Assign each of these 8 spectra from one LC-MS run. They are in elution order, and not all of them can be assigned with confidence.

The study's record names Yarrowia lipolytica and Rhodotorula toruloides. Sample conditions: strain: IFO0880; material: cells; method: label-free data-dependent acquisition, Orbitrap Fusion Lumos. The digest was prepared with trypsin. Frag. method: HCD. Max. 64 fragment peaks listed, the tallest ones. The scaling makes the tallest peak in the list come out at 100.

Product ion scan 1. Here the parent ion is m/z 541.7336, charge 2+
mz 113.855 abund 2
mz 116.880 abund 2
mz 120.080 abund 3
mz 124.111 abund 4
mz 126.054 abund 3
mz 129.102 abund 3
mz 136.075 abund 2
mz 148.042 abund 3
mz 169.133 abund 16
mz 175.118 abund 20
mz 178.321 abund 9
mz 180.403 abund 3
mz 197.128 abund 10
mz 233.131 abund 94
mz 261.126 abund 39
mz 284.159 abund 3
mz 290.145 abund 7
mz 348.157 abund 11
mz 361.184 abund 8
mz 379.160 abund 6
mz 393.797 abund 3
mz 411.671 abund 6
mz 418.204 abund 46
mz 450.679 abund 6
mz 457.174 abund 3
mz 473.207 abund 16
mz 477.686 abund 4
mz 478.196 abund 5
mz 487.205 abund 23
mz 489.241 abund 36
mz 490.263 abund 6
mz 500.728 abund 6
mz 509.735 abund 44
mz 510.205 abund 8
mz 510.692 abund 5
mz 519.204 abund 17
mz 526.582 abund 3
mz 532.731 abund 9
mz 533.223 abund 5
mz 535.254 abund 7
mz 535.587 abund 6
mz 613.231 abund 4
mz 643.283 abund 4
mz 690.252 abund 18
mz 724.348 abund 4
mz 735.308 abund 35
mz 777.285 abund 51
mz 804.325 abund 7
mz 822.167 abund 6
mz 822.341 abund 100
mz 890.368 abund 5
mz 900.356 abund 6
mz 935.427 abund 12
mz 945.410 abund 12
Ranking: no confident match

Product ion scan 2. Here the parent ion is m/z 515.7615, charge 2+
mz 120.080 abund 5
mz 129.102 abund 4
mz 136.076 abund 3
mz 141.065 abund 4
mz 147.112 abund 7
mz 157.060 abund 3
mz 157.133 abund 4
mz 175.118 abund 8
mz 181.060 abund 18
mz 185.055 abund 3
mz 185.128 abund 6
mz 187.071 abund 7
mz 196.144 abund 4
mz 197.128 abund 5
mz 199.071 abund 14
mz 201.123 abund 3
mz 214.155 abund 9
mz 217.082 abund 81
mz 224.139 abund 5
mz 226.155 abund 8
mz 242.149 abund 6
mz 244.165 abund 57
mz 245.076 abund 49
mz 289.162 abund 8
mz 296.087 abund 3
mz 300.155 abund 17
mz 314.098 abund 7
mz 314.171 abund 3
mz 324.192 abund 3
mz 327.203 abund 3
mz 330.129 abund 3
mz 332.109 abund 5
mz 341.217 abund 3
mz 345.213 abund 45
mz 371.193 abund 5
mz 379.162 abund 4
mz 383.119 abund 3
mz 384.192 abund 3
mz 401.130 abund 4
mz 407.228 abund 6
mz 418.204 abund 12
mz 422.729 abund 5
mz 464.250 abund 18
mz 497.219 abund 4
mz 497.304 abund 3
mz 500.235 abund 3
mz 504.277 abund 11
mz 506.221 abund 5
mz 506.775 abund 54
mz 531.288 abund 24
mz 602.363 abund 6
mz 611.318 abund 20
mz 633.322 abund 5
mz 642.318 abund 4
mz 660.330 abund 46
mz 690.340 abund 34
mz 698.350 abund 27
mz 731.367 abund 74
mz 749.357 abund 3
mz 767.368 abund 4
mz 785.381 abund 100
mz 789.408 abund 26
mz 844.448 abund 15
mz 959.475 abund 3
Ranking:
1) ADIAELENR (99%)
Mass error: -0.6 ppm
Interpreted peaks:
y1	175.118
b2	187.071
y2	289.162
b3	300.155
int(IAE)	314.171
b4	371.193
y3	418.204
y7(2+)	422.729
b5	500.235
y4	531.288
y5-18	642.318
y5	660.330
y6	731.367
y7	844.448
y8	959.475
Likely also present: DESSFGYPK/2 at m/z 515.23, with y1 147.112, y2 244.165, b2 245.076, b3 332.109, y3 407.228, y4 464.250, y5 611.318, y6 698.350, y7 785.381

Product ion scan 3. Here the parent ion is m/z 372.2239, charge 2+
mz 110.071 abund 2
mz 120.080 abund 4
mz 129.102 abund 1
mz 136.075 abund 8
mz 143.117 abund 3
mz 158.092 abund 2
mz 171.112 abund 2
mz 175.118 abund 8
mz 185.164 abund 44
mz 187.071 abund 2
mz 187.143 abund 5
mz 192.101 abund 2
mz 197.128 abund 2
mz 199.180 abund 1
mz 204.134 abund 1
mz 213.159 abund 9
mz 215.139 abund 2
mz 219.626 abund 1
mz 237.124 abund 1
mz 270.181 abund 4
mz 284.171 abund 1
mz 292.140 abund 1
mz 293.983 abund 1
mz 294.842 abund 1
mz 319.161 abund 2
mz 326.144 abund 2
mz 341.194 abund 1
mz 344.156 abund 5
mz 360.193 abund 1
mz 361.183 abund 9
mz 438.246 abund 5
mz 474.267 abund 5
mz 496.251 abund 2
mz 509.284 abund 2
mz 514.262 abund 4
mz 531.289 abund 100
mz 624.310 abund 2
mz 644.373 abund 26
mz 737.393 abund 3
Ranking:
1) VLGAVER (30%)
2) VLGTPTR (25%)
Interpreted peaks, taking the likeliest candidate:
int(LG-28)	143.117
y1-17	158.092
int(LG)	171.112
y1	175.118
a2	185.164
b2	213.159
b3	270.181
y4	474.267
y5-17	514.262
y5	531.289
y6	644.373

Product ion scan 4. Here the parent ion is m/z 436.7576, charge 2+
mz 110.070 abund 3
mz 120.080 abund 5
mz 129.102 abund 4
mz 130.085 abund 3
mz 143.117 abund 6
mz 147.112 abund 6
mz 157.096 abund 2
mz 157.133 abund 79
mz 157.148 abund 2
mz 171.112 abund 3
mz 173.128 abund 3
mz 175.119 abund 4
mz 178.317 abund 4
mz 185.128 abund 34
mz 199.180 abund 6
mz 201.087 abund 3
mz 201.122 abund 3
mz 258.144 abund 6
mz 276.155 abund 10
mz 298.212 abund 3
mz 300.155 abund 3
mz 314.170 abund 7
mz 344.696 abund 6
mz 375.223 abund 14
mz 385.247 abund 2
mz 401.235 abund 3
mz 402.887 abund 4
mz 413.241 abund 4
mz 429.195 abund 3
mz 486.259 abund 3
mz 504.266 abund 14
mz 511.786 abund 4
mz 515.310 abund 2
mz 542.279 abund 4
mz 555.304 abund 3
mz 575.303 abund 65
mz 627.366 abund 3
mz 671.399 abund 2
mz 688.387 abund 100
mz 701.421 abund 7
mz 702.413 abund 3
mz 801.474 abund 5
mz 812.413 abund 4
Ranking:
1) ALIAEVEK (99%)
Mass error: -1.0 ppm
Interpreted peaks:
y1-18	129.102
y1-17	130.085
y1	147.112
a2	157.133
b2	185.128
int(AE)	201.087
y2-18	258.144
y2	276.155
b3	298.212
int(AEV)	300.155
int(IAE)	314.170
y6(2+)	344.696
y3	375.223
y7(2+)	401.235
int(IAEV)	413.241
int(AEVE)	429.195
y4-18	486.259
y4	504.266
y5	575.303
y6	688.387
y7	801.474

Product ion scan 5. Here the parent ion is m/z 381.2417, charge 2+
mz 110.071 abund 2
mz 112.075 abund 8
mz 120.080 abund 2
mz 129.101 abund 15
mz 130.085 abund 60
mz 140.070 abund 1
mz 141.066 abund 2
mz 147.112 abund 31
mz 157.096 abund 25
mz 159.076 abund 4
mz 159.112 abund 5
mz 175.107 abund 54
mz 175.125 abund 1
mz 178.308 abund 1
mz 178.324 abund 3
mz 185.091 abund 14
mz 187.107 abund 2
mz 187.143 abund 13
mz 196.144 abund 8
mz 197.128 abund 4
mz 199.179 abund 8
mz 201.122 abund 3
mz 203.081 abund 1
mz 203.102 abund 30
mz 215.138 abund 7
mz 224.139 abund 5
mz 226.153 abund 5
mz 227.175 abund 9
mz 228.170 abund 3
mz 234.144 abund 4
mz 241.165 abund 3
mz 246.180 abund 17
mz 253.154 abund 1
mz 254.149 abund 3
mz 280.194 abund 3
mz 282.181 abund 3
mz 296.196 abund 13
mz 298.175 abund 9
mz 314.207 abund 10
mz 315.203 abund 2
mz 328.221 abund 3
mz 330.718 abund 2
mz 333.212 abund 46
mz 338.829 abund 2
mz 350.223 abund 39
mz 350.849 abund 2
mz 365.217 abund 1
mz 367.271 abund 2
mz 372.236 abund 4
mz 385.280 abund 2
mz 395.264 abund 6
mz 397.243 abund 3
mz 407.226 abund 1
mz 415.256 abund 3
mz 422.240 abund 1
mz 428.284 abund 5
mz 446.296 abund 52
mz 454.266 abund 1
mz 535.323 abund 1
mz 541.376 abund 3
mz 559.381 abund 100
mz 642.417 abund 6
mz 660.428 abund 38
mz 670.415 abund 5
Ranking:
1) TTLLSVK (95%)
Mass error: -0.8 ppm
Interpreted peaks:
y1-18	129.101
y1-17	130.085
y1	147.112
int(SV-28)	159.112
a2	175.107
b2-18	185.091
int(SV)	187.107
int(LL-28)	199.179
int(LS)	201.122
b2	203.102
y4-17(2+)	215.138
int(LL)	227.175
y2-18	228.170
y2	246.180
y5(2+)	280.194
int(LLS-18)	296.196
b3-18	298.175
int(LLS)	314.207
y3-18	315.203
int(TLL)	328.221
y6(2+)	330.718
y3	333.212
precursor-18(2+)	372.236
int(TLLS)	415.256
y4-18	428.284
y4	446.296
y5	559.381
y6-18	642.417
y6	660.428

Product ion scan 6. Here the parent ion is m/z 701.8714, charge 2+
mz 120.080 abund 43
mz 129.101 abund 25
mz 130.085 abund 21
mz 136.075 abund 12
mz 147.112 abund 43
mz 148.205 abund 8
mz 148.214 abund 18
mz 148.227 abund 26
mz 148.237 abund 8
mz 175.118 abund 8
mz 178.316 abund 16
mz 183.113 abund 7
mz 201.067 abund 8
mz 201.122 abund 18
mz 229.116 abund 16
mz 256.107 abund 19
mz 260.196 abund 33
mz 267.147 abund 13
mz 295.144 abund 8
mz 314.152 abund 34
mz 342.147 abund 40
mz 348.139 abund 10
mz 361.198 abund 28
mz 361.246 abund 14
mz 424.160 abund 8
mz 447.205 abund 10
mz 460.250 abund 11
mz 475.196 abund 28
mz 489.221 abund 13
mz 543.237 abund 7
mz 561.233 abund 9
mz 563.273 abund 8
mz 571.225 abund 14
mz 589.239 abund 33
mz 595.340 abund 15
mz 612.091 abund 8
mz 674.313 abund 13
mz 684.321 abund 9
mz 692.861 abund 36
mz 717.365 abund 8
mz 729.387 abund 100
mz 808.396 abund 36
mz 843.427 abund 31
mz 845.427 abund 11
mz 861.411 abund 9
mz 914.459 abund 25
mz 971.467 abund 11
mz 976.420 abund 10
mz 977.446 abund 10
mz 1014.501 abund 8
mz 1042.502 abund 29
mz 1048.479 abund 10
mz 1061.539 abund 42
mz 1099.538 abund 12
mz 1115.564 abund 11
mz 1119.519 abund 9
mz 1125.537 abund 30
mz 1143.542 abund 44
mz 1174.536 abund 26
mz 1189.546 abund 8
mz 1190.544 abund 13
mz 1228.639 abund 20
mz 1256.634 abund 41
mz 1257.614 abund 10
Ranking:
1) FFIREDYATLK (90%)
Mass error: -0.7 ppm
Interpreted peaks:
imm F	120.080
y1-18	129.101
y1-17	130.085
imm Y	136.075
y1	147.112
y2	260.196
a2	267.147
b2	295.144
y3	361.246
b9-18(2+)	563.273
y5	595.340
precursor-18(2+)	692.861
b6	808.396
b7	971.467
a8	1014.501
b8	1042.502
b9-18	1125.537
b9	1143.542
a10	1228.639
b10	1256.634

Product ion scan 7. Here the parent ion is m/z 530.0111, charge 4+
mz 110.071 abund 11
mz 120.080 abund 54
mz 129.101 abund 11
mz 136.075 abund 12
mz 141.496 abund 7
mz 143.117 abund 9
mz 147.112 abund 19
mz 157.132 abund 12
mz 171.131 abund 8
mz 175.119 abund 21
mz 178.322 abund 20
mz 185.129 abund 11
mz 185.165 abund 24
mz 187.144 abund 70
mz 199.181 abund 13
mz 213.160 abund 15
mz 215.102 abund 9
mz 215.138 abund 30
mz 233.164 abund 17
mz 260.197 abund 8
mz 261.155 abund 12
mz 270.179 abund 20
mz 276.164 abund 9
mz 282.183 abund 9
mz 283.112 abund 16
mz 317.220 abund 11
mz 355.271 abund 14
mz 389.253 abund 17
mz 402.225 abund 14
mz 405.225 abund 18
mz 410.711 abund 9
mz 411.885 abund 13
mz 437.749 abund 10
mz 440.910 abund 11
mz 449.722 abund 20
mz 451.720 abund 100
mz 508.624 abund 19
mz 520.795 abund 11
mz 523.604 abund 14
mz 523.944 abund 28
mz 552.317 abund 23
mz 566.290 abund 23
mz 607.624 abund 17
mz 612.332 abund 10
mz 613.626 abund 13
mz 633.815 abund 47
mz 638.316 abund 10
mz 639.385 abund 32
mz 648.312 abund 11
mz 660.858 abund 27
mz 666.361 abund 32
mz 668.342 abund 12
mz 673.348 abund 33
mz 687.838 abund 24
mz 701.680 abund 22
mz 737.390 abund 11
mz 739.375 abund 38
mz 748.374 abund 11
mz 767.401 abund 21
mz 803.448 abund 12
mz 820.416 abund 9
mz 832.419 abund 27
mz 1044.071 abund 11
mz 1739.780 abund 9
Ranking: none found

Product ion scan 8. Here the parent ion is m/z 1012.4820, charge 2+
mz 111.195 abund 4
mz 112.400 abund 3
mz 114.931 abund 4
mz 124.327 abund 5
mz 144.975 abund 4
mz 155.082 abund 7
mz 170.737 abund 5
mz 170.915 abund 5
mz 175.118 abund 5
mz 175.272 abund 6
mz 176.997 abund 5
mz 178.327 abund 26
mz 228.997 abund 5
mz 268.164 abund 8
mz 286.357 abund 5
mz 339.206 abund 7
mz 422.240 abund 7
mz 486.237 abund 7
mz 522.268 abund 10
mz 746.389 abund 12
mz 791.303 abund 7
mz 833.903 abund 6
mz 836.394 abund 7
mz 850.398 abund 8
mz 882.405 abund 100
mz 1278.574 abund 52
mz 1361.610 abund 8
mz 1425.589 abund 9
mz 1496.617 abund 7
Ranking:
1) LFPGLAM(+15.99)PDTEWQPSYR (90%)
Mass error: -0.7 ppm
Interpreted peaks:
int(PG)	155.082
y1	175.118
int(PGL)	268.164
int(PGLAM(+15.99))	486.237
y4	522.268
b7	746.389
y6	836.394
y15(2+)	882.405
y10	1278.574
y11-64	1361.610
y11	1425.589